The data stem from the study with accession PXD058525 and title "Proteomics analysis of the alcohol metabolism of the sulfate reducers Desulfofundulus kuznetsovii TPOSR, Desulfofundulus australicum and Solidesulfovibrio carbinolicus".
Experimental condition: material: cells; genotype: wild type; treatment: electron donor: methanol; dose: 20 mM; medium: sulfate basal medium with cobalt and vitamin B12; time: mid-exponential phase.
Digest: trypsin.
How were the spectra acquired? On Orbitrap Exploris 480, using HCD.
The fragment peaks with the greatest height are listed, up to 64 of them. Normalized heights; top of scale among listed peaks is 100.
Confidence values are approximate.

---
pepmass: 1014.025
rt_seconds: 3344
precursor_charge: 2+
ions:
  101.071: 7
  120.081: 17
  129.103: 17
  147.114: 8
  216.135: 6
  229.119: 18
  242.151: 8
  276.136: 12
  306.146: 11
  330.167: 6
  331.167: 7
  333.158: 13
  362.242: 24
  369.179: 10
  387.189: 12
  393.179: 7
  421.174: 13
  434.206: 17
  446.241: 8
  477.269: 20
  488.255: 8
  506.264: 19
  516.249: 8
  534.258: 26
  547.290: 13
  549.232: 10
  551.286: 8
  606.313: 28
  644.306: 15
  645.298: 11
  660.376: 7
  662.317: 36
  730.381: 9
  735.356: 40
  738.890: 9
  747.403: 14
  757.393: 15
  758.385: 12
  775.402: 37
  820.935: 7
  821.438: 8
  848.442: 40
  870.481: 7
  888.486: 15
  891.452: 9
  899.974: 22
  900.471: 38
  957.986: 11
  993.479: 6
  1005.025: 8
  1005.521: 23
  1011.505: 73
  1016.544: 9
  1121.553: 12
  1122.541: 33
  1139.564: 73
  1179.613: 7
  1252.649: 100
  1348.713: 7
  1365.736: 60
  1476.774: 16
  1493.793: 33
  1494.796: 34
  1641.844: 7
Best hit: LDTGFQLLQYLEEDSKK (99%)
Elemental formula: C91H143N21O31
Calculated monoisotopic mass: 2026.0259 Da
Share of listed intensity explained: 91%
Source protein: Adenylyl-sulfate reductase subunit alpha (aprA, A0A4P6HRV0)
Residues: 566-582
Observed mass: 2026.035 Da
Termini: one end was not made by the enzyme
Peak annotations: {"101.071": "immonium Q", "120.081": "immonium F", "129.103": "y1-18", "147.114": "y1", "216.135": "int(SK)", "229.119": "b2", "242.151": "int(QL)", "276.136": "int(FQ)", "306.146": "int(TGF)", "330.167": "b3", "333.158": "int(GFQ)", "362.242": "y3", "369.179": "b4-18", "387.189": "b4", "421.174": "int(DTGF)", "434.206": "int(TGFQ)", "446.241": "int(GFQL)", "477.269": "y4", "506.264": "a5", "516.249": "b5-18", "534.258": "b5", "606.313": "y5", "644.306": "b6-18", "662.317": "b6", "735.356": "y6", "738.890": "y12-17(2+)", "747.403": "y12(2+)", "757.393": "b7-18", "775.402": "b7", "820.935": "y13(2+)", "821.438": "y13(2+)+i", "848.442": "y7", "870.481": "b8-18", "888.486": "b8", "891.452": "y15-17(2+)", "899.974": "y15(2+)", "900.471": "y15(2+)+i", "1005.025": "prec-18(2+)", "1005.521": "prec-17(2+)", "1011.505": "y8", "1016.544": "b9", "1121.553": "y9-18", "1122.541": "y9-17", "1139.564": "y9", "1179.613": "b10", "1252.649": "y10", "1348.713": "y11-17", "1365.736": "y11", "1476.774": "y12-17", "1493.793": "y12", "1494.796": "y12+i"}